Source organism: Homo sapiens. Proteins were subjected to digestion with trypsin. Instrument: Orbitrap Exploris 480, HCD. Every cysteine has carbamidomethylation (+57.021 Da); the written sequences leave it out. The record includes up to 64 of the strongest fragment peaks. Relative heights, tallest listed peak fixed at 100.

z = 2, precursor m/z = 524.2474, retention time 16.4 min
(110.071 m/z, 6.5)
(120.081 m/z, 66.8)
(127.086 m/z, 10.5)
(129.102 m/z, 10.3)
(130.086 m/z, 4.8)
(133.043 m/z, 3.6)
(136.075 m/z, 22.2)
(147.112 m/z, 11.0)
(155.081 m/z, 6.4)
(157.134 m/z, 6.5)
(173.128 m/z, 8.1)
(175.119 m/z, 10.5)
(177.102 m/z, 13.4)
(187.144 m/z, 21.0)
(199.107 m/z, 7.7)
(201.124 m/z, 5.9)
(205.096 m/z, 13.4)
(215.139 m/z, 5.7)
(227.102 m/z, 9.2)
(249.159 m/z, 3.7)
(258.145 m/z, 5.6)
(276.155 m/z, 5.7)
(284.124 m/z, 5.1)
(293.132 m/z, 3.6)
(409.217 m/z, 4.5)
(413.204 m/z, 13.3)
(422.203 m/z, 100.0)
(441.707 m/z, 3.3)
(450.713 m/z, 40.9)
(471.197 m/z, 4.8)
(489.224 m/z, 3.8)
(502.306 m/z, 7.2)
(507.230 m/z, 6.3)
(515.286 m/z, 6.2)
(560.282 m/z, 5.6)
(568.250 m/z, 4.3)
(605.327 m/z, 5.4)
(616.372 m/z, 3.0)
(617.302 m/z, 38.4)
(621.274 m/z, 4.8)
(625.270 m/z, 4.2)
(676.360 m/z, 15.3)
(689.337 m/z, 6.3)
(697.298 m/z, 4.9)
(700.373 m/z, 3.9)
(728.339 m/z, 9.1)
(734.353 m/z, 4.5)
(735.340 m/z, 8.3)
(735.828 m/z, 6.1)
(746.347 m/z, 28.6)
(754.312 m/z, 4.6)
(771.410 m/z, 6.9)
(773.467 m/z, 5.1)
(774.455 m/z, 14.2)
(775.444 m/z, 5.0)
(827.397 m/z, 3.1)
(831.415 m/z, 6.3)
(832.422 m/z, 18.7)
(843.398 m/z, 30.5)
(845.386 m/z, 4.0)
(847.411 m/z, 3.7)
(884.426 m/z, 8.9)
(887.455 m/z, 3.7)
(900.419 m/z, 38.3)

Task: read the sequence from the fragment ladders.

Neutral precursor mass: 1046.480 Da, from m/z 524.2474 at charge 2+.

The y series goes from the C-terminus, and its starting value is water plus a proton (19.018):
y1 147.112: +128.094 = K
y2 276.155: +129.043 = E
y4 560.282: +284.127 = a gap consistent with F + H
y5 617.302: +57.020 = G
y6 746.347: +129.045 = E
y7 843.398: +97.051 = P
y8 900.419: +57.021 = G
Last y ion to MH+: 147.07 = F

What the steps support is FGPEG{284.127}EK; they leave the rest open.

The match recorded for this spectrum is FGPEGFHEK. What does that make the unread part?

284.127: FH, 284.127 by calculation
The whole peptide comes to 1046.482 Da, against 1046.480 measured.

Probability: 99%
Assignments:
| m/z | ion |
|---|---|
| 422.203 | y7++ |
| 120.081 | immonium F |
| 450.713 | y8++ |
| 617.302 | y5 |
| 900.419 | y8 |
| 843.398 | y7 |
| 746.347 | y6 |
| 205.096 | b2 |
| 177.102 | a2 |
| 147.112 | y1 |
| 127.086 | GP-CO internal |
| 129.102 | y1-H2O |
| 227.102 | PE internal |
| 728.339 | y6-H2O |
| 199.107 | PE-CO internal |
| 110.071 | immonium H |
| 155.081 | GP internal |
| 276.155 | y2 |
| 560.282 | y4 |
| 258.145 | y2-H2O |
| 284.124 | GPE internal |
| 697.298 | PEGFHE internal |
| 130.086 | y1-NH3 |
| 471.197 | EGFH internal |
| 568.250 | PEGFH internal |
| 441.707 | y8-H2O++ |